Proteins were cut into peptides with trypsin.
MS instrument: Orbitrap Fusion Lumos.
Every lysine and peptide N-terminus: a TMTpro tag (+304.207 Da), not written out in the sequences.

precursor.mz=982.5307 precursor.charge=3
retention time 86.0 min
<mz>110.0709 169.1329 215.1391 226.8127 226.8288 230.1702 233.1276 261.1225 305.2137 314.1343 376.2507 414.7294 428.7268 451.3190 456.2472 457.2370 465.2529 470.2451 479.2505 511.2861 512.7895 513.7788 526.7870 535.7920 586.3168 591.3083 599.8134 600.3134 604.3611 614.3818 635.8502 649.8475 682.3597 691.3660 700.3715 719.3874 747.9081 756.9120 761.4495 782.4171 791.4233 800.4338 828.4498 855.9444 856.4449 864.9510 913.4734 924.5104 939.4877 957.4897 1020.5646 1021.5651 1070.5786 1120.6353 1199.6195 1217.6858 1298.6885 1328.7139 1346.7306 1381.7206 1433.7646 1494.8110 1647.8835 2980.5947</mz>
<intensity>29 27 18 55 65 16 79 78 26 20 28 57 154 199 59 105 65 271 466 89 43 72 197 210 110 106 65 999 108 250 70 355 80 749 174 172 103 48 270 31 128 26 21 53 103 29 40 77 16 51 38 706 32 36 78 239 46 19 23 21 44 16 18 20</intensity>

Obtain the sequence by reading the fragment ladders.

A precursor at m/z 982.5307 with charge 3+ means a neutral mass of 2944.570 Da.

y ions: C-terminus first, starting mass water plus a proton (19.018):
y1 451.3190: +432.3012 = K(+304.21)
y2 614.3818: +163.0628 = Y
y3 761.4495: +147.0677 = F
y4 924.5104: +163.0609 = Y
y5 1021.5651: +97.0547 = P
y6 1120.6353: +99.0702 = V
y7 1217.6858: +97.0505 = P
y8 1346.7306: +129.0448 = E
y9 1433.7646: +87.0340 = S
y11 1647.8835: +214.1189 = a gap that fits L/I + T (order open)
From the end of the y ladder to the whole peptide (MH+): 1297.69 = a gap that this step does not resolve

b ions: N-terminus first, starting mass one proton (1.007):
b1 376.2507: +375.2434 = A with the terminal +304.21
b3 604.3611: +228.1104 = a gap that fits D + L/I, or E + V, or M + P (order open)
b4 719.3874: +115.0263 = D
b5 856.4449: +137.0575 = H
b6 957.4897: +101.0448 = T
b7 1070.5786: +113.0889 = L/I
b8 1199.6195: +129.0409 = E
b9 1298.6885: +99.0690 = V

What the steps support is A<gap 228.1104>DHTLEV<gap 214.1189>SEPVPYFYK; they leave the rest open. Mass does not tell L from I, so L stands for either.

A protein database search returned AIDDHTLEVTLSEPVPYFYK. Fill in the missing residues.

ID accounts for the 228.1104 gap (calc. 228.111).
TL accounts for the 214.1189 gap (calc. 214.132).
Total: 2944.572 Da calculated, 2944.570 Da from the precursor.

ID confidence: firm
Matched peaks:
110.0709,H immonium
215.1391,int. TL
233.1276,int. PY-CO
261.1225,int. PY
305.2137,cleaved tag
314.1343,int. SEP
376.2507,b1
428.7268,b5^2+
451.3190,y1
470.2451,b6-H2O^2+
479.2505,b6^2+
511.2861,y5^2+
526.7870,b7-H2O^2+
535.7920,b7^2+
591.3083,b8-H2O^2+
600.3134,b8^2+
604.3611,b3
614.3818,y2
649.8475,b9^2+
691.3660,b10-H2O^2+
700.3715,b10^2+
719.3874,b4
747.9081,b11-H2O^2+
756.9120,b11^2+
761.4495,y3
791.4233,b12-H2O^2+
800.4338,b12^2+
828.4498,a5
855.9444,b13-H2O^2+
856.4449,b5
864.9510,b13^2+
913.4734,b14^2+
924.5104,y4
939.4877,b6-H2O
957.4897,b6
1021.5651,y5
1070.5786,b7
1120.6353,y6
1199.6195,b8
1217.6858,y7
1298.6885,b9
1328.7139,y8-H2O
1346.7306,y8
1381.7206,b10-H2O
1433.7646,y9
1494.8110,b11-H2O
1647.8835,y11